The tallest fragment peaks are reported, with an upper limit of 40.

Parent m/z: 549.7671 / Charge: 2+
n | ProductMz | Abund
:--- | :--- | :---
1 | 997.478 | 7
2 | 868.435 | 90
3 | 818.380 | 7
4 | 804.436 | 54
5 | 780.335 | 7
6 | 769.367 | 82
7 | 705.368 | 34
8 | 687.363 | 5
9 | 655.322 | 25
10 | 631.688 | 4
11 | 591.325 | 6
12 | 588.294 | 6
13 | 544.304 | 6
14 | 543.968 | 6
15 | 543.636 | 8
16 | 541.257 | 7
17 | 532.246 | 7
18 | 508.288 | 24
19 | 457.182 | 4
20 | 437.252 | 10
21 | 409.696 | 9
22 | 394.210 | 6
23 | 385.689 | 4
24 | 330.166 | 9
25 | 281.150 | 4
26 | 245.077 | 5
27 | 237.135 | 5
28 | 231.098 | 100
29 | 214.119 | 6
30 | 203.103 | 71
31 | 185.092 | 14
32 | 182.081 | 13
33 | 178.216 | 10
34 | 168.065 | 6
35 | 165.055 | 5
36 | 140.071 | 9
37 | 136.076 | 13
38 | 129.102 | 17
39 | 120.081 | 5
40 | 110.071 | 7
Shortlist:
* TEVNM[Oxidation]ARVY, confident, 99%
PTMs: oxidation on M5 | Theoretical neutral mass: 1097.5175 Da | Precursor mass error: +1.9 ppm | Share of listed intensity explained: 80% | Cleavages seen: 8 of 8 | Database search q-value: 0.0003 | Taxon: Homo sapiens | Order taken from the database: none
Matched peaks: 136.076 is immonium Y; 182.081 is y1; 203.103 is a2; 214.119 is int VN; 231.098 is b2; 281.150 is y2; 330.166 is b3; 409.696 is b7++; 437.252 is y3; 508.288 is y4; 541.257 is parent-NH3++; 591.325 is y5-CH4SO; 655.322 is y5; 705.368 is y6-CH4SO; 769.367 is y6; 804.436 is y7-CH4SO; 818.380 is b7; 868.435 is y7; 997.478 is y8

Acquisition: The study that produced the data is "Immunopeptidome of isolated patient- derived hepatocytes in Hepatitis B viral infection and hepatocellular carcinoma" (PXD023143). Sample: Homo sapiens. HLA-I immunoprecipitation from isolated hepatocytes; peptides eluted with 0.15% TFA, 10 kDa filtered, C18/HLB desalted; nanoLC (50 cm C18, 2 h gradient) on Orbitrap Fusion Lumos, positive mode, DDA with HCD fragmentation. The sample: extract: HLA-I bound peptides (immunoprecipitation). No enzymatic digestion preceded the measurement of these peptides. Data were collected with HCD fragmentation on Orbitrap Fusion Lumos.